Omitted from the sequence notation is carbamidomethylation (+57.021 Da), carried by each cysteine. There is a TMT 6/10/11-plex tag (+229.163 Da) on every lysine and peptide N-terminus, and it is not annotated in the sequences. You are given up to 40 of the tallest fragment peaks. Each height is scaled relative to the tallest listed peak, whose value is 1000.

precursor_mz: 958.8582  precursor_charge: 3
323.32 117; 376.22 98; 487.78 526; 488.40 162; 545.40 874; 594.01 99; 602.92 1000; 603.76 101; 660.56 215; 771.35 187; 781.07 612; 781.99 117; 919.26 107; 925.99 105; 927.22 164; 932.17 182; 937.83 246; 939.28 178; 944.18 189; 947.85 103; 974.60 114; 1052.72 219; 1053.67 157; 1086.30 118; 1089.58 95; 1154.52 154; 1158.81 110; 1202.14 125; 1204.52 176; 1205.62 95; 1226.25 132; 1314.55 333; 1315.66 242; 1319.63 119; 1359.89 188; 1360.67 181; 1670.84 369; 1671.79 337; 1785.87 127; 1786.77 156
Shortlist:
1. EISPDTTLLDLQN(deam)N(deam)DISELRK (very strong)
Elemental formula: C118[13C]8H210N28[15N]2O45
Monoisotopic mass: 2873.5275 Da
Share of listed intensity explained: 70%
Bond coverage: 10 of 20
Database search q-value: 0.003
Neutral mass: 2873.553 Da
Peak labels:
602.92: y8++
545.40: y7++
781.07: y11++
487.78: y6++
1670.84: b13
1671.79: b13 isotope
1314.55: b10
1315.66: b10 isotope
1052.72: y16++
660.56: y9++
771.35: b5
1204.52: y8
1786.77: b14 isotope
1785.87: b14
1202.14: y19++
1319.63: y9
323.32: y3++
974.60: y6
1158.81: y18++
376.22: y1
1205.62: y8 isotope
1089.58: y7

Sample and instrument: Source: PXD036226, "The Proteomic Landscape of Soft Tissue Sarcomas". The biological source of the sample is Homo sapiens. Sample details: material: formalin-fixed paraffin-embedded tumour tissue; clinical group: soft tissue sarcoma; mixed: 10 sarcoma patient samples plus pooled reference; fraction: high-pH fraction 05. Protease: trypsin. Which instrument and fragmentation? Orbitrap Fusion Lumos and CID. Fragments were measured at unit resolution, so match them within 0.5 m/z.